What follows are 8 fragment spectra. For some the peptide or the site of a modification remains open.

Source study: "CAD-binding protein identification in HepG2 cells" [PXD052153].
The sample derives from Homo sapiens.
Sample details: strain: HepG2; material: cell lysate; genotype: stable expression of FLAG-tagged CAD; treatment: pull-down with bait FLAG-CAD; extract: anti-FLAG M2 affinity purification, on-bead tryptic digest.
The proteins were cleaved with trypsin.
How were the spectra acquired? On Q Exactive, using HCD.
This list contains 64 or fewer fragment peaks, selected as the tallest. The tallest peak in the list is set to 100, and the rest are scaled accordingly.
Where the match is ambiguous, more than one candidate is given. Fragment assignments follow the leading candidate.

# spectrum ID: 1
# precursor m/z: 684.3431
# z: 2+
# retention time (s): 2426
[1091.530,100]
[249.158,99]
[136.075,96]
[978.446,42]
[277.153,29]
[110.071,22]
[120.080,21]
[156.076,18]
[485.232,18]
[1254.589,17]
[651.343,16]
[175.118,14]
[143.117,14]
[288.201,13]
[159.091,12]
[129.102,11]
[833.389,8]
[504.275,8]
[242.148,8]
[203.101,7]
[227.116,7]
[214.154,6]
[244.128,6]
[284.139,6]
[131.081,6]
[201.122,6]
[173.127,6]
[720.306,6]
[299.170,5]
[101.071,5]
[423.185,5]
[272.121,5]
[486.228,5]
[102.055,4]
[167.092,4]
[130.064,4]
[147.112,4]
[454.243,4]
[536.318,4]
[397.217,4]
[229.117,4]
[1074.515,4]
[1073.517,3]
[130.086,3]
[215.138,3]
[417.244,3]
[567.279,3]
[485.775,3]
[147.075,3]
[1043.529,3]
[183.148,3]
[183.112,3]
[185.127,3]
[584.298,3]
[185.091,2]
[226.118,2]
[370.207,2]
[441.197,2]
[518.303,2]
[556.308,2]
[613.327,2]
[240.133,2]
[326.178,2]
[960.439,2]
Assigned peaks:
m/z 175.12: y1 +R
m/z 288.20: y2 +L
m/z 417.24: y3 +E
m/z 504.28: y4 +S
m/z 651.34: y5 +F
m/z 326.18: y5 2+
m/z 978.45: y8 +N[-17.0265]ET
m/z 1091.53: y9 +L
m/z 1254.59: y10 +Y
m/z 277.15: b2 +LY
m/z 960.44: y8-H2O
m/z 1073.52: y9-H2O
m/z 249.16: a2
m/z 441.20: int. LN[-17.0265]ET
m/z 102.06: imm E
m/z 120.08: imm F
m/z 136.08: imm Y
m/z 1074.52: y9-H2O isotope
Interpretation: LYLN[-17.0265]ETFSELR (prob. 0.70); alternatively none of these (prob. 0.30)
Observed mass: 1366.672 Da

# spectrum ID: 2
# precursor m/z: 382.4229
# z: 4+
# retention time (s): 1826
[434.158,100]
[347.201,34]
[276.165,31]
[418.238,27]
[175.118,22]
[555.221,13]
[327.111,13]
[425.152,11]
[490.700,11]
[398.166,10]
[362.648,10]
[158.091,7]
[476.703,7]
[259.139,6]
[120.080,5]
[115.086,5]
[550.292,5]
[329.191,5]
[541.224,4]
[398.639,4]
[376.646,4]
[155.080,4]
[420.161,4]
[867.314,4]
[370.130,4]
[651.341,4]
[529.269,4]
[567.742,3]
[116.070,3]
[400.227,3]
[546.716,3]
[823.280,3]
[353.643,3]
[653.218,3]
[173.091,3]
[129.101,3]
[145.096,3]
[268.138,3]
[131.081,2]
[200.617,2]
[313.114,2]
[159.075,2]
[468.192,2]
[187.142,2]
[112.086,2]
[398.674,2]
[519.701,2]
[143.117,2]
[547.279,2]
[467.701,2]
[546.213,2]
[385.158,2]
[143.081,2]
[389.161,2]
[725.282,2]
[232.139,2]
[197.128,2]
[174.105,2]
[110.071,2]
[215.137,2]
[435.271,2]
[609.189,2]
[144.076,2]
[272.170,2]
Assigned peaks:
m/z 175.12: y1 +R
m/z 276.17: y2 +T
m/z 347.20: y3 +A
m/z 174.11: y3 2+
m/z 418.24: y4 +A
m/z 547.28: y5 +E
m/z 653.22: b7
m/z 867.31: b9 +VD
m/z 158.09: y1-NH3
m/z 259.14: y2-NH3
m/z 329.19: y3-H2O
m/z 400.23: y4-H2O
m/z 200.62: y4-H2O 2+
m/z 529.27: y5-H2O
m/z 112.09: imm R-NH3
Interpretation: AGTGVDNVDLEAATR plus a calcium ion in place of two protons (+37.947 Da), site not determined (prob. 0.90)
Observed mass: 1525.662 Da

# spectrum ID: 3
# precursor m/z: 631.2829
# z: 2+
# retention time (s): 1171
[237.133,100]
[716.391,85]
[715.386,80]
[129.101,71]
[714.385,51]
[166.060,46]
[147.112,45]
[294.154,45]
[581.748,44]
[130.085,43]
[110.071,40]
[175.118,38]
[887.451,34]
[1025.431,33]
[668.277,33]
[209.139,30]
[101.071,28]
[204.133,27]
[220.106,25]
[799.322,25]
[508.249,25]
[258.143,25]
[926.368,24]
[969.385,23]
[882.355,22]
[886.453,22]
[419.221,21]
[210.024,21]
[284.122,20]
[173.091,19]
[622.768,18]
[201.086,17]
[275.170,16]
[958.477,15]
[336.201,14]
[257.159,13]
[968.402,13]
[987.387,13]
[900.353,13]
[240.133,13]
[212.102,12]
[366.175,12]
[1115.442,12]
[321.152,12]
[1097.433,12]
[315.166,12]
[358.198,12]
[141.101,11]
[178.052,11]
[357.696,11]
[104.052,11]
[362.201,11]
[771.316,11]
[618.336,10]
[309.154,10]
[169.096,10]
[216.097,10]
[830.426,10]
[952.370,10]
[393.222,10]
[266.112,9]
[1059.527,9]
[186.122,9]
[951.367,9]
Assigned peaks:
m/z 147.11: y1 +K
m/z 275.17: y2 +Q
m/z 362.20: y3 +S
m/z 926.37: y7
m/z 1025.43: y8 +V
m/z 581.75: y9 2+ +H
m/z 237.13: b2 +VH
m/z 336.20: b3 +V
m/z 508.25: b4 +D[+57.0215]
m/z 668.28: b5 +C[+57.0215]
m/z 799.32: b6 +M
m/z 987.39: b8 +TS
m/z 129.10: y1-H2O
m/z 130.09: y1-NH3
m/z 257.16: y2-H2O
m/z 258.14: y2-NH3
m/z 882.36: b7-H2O
m/z 969.39: b8-H2O
m/z 1097.43: b9-H2O
m/z 209.14: a2
m/z 622.77: precursor-NH3 2+
m/z 216.10: int. SQ
m/z 101.07: imm Q
m/z 104.05: imm M
m/z 110.07: imm H
Interpretation: VHVD[+57.0215]C[+57.0215]MTSQK (prob. 0.75); alternatively none of these (prob. 0.25)
Observed mass: 1260.551 Da

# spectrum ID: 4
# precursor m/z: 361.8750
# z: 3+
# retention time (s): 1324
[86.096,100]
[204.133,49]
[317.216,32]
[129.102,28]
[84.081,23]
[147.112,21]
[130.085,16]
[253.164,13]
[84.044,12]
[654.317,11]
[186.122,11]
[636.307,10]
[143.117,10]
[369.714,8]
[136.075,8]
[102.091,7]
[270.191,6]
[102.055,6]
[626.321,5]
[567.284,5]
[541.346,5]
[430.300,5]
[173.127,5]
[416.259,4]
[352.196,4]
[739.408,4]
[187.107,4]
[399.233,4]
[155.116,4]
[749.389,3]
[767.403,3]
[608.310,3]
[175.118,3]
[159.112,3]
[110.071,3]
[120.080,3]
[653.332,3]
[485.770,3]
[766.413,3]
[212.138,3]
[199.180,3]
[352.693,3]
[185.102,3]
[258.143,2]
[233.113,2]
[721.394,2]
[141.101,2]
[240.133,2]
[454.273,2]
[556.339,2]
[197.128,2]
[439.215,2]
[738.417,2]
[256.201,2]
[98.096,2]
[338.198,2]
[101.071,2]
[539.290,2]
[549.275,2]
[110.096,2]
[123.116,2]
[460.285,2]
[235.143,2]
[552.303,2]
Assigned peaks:
m/z 147.11: y1 +K
m/z 204.13: y2 +G
m/z 317.22: y3 +L
m/z 159.11: y3 2+
m/z 430.30: y4 +L
m/z 485.77: y9 2+
m/z 270.19: b2 +LR
m/z 399.23: b3 +E
m/z 567.28: b5 +Q[-17.0265]G
m/z 654.32: b6 +S
m/z 767.40: b7 +L
m/z 129.10: y1-H2O
m/z 130.09: y1-NH3
m/z 186.12: y2-H2O
m/z 187.11: y2-NH3
m/z 556.34: y6-H2O
m/z 253.16: b2-NH3
m/z 549.28: b5-H2O
m/z 636.31: b6-H2O
m/z 749.39: b7-H2O
m/z 539.29: a5
m/z 626.32: a6
m/z 739.41: a7
m/z 240.13: int. GSL-H2O
m/z 258.14: int. GSL
m/z 84.04: imm E-H2O
m/z 84.08: imm K-NH3
m/z 86.10: imm L/I
m/z 102.06: imm E
Interpretation: LREQ[-17.0265]GSLLGK (prob. 0.75); alternatively none of these (prob. 0.25)
Observed mass: 1082.603 Da

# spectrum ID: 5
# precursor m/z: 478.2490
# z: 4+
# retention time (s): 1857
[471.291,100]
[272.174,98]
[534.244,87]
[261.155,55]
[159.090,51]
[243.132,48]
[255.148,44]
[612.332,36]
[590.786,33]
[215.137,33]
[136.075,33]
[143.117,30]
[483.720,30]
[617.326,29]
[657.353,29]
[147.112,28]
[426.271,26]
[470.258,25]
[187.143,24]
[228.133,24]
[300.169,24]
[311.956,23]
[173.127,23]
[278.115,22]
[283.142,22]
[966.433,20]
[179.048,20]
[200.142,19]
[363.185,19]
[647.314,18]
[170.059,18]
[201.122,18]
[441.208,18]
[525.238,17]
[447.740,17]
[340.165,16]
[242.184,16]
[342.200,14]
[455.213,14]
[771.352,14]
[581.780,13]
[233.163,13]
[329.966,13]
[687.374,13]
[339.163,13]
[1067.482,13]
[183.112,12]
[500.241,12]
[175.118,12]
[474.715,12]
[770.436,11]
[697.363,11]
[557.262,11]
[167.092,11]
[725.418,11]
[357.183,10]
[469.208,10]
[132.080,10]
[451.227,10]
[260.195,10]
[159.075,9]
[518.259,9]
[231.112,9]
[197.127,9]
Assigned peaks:
m/z 147.11: y1 +K
m/z 363.19: y3 +SE
m/z 557.26: y4 +H[+57.0215]
m/z 455.21: y7 2+ +TNH
m/z 966.43: y8 +G
m/z 483.72: y8 2+
m/z 1067.48: y9 +T
m/z 534.24: y9 2+
m/z 590.79: y10 2+ +I
m/z 243.13: b2 +LE
m/z 342.20: b3 +V
m/z 470.26: b4 +Q
m/z 617.33: b5 +F
m/z 474.72: y8-H2O 2+
m/z 525.24: y9-H2O 2+
m/z 581.78: y10-H2O 2+
m/z 215.14: a2
Interpretation: LEVQFIITGTNHH[+57.0215]SEK (prob. 0.35); alternatively LEVQFIITGTNH[+57.0215]HSEK (prob. 0.35); alternatively none of these (prob. 0.30)
Observed mass: 1908.967 Da

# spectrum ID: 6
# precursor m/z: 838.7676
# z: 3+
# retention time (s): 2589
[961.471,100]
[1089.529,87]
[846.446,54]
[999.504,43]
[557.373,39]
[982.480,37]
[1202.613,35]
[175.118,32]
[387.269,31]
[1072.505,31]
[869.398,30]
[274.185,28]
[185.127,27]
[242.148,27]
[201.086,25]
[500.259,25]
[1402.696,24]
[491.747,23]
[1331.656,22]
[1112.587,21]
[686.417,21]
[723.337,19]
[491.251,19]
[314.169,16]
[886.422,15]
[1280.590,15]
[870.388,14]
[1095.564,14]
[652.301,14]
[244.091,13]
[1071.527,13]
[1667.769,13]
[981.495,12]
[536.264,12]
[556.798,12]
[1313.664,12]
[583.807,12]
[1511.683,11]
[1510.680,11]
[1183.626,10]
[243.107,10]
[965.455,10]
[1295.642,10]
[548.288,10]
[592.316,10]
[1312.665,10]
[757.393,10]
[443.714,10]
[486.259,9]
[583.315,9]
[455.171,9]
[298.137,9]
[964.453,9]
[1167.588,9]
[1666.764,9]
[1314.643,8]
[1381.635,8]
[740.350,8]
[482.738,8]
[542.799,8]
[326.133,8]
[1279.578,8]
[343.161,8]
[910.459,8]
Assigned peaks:
m/z 175.12: y1 +R
m/z 274.19: y2 +V
m/z 387.27: y3 +I
m/z 557.37: y5 +GL
m/z 686.42: y6 +E
m/z 846.45: y7 +C[+57.0215]
m/z 961.47: y8 +D
m/z 1089.53: y9 +Q
m/z 1202.61: y10 +L
m/z 1331.66: y11 +E
m/z 1402.70: y12 +A
m/z 243.11: b2 +QN
m/z 886.42: b7
m/z 443.71: b7 2+
m/z 999.50: b8 +L
m/z 500.26: b8 2+
m/z 1112.59: b9 +I
m/z 556.80: b9 2+
m/z 1183.63: b10 +A
m/z 592.32: b10 2+
m/z 1312.67: b11 +E
m/z 1071.53: y9-H2O
m/z 1072.51: y9-NH3
m/z 536.26: y9-H2O 2+
m/z 740.35: b6-NH3
m/z 869.40: b7-NH3
m/z 981.50: b8-H2O
m/z 982.48: b8-NH3
m/z 491.25: b8-H2O 2+
m/z 491.75: b8-NH3 2+
m/z 1095.56: b9-NH3
m/z 548.29: b9-NH3 2+
m/z 583.32: b10-H2O 2+
m/z 583.81: b10-NH3 2+
m/z 1295.64: b11-NH3
m/z 185.13: int. IA
m/z 201.09: int. AE
m/z 242.15: int. LQ
m/z 244.09: int. QD
m/z 314.17: int. IAE
m/z 1313.66: b11 isotope
Interpretation: QNLSK[+57.0215]EELIAELQDC[+57.0215]EGLIVR (prob. 0.40); alternatively QNLSKE[+57.0215]ELIAELQDC[+57.0215]EGLIVR (prob. 0.30); alternatively none of these (prob. 0.30)
Observed mass: 2513.281 Da

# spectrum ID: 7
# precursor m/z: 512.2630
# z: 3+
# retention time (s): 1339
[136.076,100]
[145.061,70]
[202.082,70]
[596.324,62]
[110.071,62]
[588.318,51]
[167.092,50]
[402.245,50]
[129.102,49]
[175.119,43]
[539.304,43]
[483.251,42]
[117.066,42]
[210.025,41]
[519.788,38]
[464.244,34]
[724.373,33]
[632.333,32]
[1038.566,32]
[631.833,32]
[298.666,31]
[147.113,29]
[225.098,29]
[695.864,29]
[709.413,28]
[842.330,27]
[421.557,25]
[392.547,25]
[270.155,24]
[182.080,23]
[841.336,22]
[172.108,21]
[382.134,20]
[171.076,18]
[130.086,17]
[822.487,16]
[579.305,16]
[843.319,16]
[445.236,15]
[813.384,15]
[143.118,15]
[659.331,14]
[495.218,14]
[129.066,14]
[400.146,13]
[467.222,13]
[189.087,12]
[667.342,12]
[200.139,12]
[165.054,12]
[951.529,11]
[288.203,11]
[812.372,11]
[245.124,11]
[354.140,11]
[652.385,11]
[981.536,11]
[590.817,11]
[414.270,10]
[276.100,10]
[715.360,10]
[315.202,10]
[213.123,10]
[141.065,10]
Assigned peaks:
m/z 175.12: y1 +R
m/z 288.20: y2 +L
m/z 402.25: y3 +N
m/z 596.32: y4 +H[+57.0215]
m/z 298.67: y4 2+
m/z 709.41: y5 +I
m/z 822.49: y6 +L
m/z 951.53: y7 +E
m/z 1038.57: y8 +S
m/z 519.79: y8 2+
m/z 588.32: y9 2+ +H
m/z 631.83: y10 2+ +S
m/z 445.24: y11 3+ +A
m/z 695.86: y12 2+ +G
m/z 464.24: y12 3+
m/z 724.37: y13 2+ +G
m/z 483.25: y13 3+
m/z 145.06: b2 +SG
m/z 202.08: b3 +G
m/z 117.07: a2
m/z 129.07: int. GA
m/z 225.10: int. SH
m/z 354.14: int. HSE
m/z 467.22: int. HSEL
m/z 110.07: imm H
m/z 632.33: y10 2+ isotope
Interpretation: SGGASHSELIH[+57.0215]NLR (prob. 0.75); alternatively none of these (prob. 0.25)
Observed mass: 1533.767 Da

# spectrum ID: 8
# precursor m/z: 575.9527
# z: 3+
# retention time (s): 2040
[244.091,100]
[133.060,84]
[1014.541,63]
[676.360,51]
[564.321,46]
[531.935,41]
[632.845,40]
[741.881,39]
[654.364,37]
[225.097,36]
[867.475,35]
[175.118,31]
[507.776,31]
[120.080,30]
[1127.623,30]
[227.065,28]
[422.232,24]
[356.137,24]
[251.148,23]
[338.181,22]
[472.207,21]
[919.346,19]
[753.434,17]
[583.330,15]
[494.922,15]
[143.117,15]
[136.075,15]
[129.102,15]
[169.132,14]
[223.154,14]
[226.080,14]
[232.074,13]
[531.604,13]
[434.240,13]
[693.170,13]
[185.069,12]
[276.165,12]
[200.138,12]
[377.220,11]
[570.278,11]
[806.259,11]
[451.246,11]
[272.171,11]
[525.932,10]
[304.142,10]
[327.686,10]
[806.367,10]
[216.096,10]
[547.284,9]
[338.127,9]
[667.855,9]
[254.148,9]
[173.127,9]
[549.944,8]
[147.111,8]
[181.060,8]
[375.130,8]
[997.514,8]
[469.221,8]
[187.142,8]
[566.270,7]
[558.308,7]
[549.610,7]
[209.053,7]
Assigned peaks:
m/z 175.12: y1 +R
m/z 583.33: y4 +H[+57.0215]TL
m/z 654.36: y5 +A
m/z 327.69: y5 2+
m/z 753.43: y6 +V
m/z 377.22: y6 2+
m/z 867.48: y7 +N
m/z 434.24: y7 2+
m/z 1014.54: y8 +F
m/z 507.78: y8 2+
m/z 1127.62: y9 +L
m/z 564.32: y9 2+
m/z 632.85: y10 2+ +H
m/z 676.36: y11 2+ +S
m/z 451.25: y11 3+
m/z 741.88: y12 2+ +M
m/z 494.92: y12 3+
m/z 244.09: b2 +DQ
m/z 375.13: b3 +M
m/z 997.51: y8-NH3
m/z 226.08: b2-H2O
m/z 227.07: b2-NH3
m/z 216.10: a2
m/z 570.28: precursor-NH3 3+
m/z 223.15: int. HL-CO
m/z 225.10: int. SH
m/z 251.15: int. HL
m/z 338.13: int. MSH-H2O
m/z 338.18: int. SHL
m/z 356.14: int. MSH
m/z 469.22: int. MSHL
m/z 120.08: imm F
Interpretation: DQMSHLFNVAH[+57.0215]TLR (prob. 0.70); alternatively none of these (prob. 0.30)
Observed mass: 1724.836 Da